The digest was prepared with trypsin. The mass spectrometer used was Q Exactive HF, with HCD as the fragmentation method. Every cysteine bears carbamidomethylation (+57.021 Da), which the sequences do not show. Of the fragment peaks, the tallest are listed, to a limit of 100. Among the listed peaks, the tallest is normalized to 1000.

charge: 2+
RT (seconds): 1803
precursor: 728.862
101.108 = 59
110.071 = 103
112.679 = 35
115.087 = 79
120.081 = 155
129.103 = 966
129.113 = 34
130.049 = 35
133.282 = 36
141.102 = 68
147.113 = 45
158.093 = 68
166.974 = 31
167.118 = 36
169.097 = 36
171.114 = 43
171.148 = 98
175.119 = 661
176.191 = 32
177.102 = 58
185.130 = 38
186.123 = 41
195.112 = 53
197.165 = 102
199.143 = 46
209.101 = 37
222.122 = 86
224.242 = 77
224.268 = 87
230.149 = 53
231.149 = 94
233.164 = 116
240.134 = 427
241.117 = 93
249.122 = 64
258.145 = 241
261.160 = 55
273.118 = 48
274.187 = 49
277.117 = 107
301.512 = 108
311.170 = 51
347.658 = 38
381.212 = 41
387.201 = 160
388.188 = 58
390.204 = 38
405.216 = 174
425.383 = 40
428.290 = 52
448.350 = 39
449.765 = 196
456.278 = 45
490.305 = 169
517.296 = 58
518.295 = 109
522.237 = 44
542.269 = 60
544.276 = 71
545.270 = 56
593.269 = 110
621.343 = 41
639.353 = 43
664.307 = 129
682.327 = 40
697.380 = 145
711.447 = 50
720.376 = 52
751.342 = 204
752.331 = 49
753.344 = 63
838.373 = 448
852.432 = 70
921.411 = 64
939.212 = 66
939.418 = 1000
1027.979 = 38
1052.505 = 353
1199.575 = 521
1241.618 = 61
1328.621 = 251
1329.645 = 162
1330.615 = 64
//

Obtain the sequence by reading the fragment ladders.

The neutral mass calculated from the precursor m/z 728.862 and charge 2+ is 1455.709 Da.

Reading from the C-terminal end, the y series starts at water plus a proton (19.018):
y1 175.119: +156.101 = R
y? 522.237: +347.118 = an open gap
y? 593.269: +71.032 = A
y? 664.307: +71.038 = A
y? 751.342: +87.035 = S
y? 838.373: +87.031 = S
y? 939.418: +101.045 = T
y? 1052.505: +113.087 = L/I
y? 1199.575: +147.070 = F
y? 1328.621: +129.046 = E
Remainder from the last y ion to MH+: 128.10 = K

Series: b; read from: N-terminus; start: a proton (1.007):
b2 258.145: +257.138 = possibly E + K, or R + T (order not shown)
b3 405.216: +147.071 = F
b4 518.295: +113.079 = L/I

Combined: KEFLTSSAA[347.118 Da]R. These steps give only the mass of each gap. I and L are not distinguished.

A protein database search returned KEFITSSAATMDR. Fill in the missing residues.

347.118 = TMD (calculated 347.115)
The whole peptide comes to 1455.703 Da, against 1455.709 measured.

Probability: 99%
Fragment matches: 939.418 -> y9, 175.119 -> y1, 1199.575 -> y11, 838.373 -> y8, 240.134 -> b2-H2O, 1052.505 -> y10, 1328.621 -> y12, 258.145 -> b2, 751.342 -> y7, 405.216 -> b3, 490.305 -> a4, 387.201 -> b3-H2O, 120.081 -> imm F, 664.307 -> y6, 233.164 -> internal FI-CO, 593.269 -> y5, 518.295 -> b4, 277.117 -> internal EF, 241.117 -> b2-NH3, 158.093 -> y1-NH3, 249.122 -> internal EF-CO, 921.411 -> y9-H2O, 101.108 -> a1, 388.188 -> b3-NH3, 261.160 -> internal FI, 230.149 -> a2, 273.118 -> y2-NH3, 522.237 -> y4, 390.204 -> internal EFI, 129.113 -> imm R